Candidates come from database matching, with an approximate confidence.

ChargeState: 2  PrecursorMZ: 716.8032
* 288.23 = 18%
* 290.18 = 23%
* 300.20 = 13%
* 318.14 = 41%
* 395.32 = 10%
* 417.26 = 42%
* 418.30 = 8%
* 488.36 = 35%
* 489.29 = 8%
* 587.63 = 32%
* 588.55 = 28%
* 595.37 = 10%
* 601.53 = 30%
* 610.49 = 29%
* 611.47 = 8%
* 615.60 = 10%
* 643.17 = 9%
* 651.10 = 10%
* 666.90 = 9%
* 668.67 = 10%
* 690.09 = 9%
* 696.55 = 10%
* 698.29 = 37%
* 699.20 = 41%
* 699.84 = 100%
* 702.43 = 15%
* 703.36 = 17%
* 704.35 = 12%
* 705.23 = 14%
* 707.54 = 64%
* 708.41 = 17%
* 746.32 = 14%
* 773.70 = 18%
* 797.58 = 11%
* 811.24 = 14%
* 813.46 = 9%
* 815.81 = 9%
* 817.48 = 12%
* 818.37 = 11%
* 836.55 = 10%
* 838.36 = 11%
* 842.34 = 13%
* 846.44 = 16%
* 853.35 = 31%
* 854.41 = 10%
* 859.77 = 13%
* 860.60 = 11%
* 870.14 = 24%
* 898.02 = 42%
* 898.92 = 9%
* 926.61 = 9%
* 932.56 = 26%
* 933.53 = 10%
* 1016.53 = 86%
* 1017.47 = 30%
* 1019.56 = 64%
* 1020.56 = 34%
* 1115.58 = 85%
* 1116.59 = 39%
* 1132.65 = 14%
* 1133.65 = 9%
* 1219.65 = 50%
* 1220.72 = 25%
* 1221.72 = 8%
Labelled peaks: 290.18 a2; 300.20 b2-H2O; 318.14 b2; 417.26 b3; 418.30 b3 M+1; 595.37 y5; 707.54 precursor-H2O++; 838.36 b6; 853.35 y7; 854.41 y7 M+1; 1016.53 y8; 1017.47 y8 M+1; 1115.58 y9; 1116.59 y9 M+1
Ranking:
- MWVYEEDFEGK (0.99)
Calculated monoisotopic mass: 1431.6017 Da
Error: -6.9 ppm
Explained intensity: 33%
Bonds covered: 4 of 10
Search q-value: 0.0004
Protein's organism: Chlamydomonas reinhardtii
Stretches of unproven order: M1-W2, D7-K11

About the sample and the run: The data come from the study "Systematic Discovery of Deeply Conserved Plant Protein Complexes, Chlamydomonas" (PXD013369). Sampled organism(s): Chlamydomonas reinhardtii. Sample conditions: run type: fraction series; strain: UTEX 2337 (cell wall-less); material: whole cells; extract: nuclear extract (CelLytic PN kit); method: size exclusion fractionation (BioSep-SEC-s4000), Orbitrap Fusion; fraction: 34. Digestion of the proteins employed trypsin. The fragment scans are low resolution (about ±0.5 m/z).